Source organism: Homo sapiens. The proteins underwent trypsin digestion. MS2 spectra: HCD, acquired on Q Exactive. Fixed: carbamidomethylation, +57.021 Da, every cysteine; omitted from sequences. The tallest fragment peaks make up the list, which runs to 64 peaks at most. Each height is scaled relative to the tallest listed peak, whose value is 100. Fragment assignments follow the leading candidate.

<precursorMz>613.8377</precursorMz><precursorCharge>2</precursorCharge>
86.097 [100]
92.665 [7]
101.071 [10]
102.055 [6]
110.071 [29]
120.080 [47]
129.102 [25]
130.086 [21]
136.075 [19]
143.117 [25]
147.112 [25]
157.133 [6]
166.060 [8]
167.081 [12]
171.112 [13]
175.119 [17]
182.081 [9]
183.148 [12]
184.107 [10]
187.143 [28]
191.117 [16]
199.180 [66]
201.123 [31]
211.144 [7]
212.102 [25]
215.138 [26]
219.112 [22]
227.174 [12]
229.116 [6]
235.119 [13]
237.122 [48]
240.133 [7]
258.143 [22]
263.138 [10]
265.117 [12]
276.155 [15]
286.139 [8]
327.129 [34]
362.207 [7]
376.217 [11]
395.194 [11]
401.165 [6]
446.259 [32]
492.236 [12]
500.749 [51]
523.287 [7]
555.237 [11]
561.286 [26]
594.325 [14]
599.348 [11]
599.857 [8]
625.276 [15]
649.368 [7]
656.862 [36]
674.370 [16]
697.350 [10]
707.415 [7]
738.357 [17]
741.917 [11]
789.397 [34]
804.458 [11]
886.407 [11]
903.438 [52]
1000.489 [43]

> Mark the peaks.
{"immonium L/I": 86.10, "immonium E": 102.06, "y1-H2O": 129.10, "y1-NH3": 130.09, "GL-CO internal": 143.12, "y1": 147.11, "GL internal": 171.11, "LP-CO internal": 183.15, "PN-CO internal": 184.11, "a2": 199.18, "DI-CO internal": 201.12, "LP internal": 211.14, "PN internal": 212.10, "b2": 227.17, "DI internal": 229.12, "y2-H2O": 258.14, "y2": 276.16, "IDG internal": 286.14, "PND internal": 327.13, "DIDG internal": 401.17, "y4": 446.26, "y9-NH3++": 492.24, "y9++": 500.75, "PNDID internal": 555.24, "y5": 561.29, "y6": 674.37, "y7": 789.40, "y8-NH3": 886.41, "y8": 903.44, "y9": 1000.49}

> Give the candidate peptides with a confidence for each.
LLPNDIDGLEK (99%)

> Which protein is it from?
Serpin B13 (SERPINB13, Q9UIV8), residues 247 to 257.

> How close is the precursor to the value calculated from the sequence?
With a calculated m/z of 613.8350, the error comes to +4.4 ppm.

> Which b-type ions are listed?
b2.

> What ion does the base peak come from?
That peak, m/z 86.097, is immonium L/I: the immonium ion of leucine or isoleucine.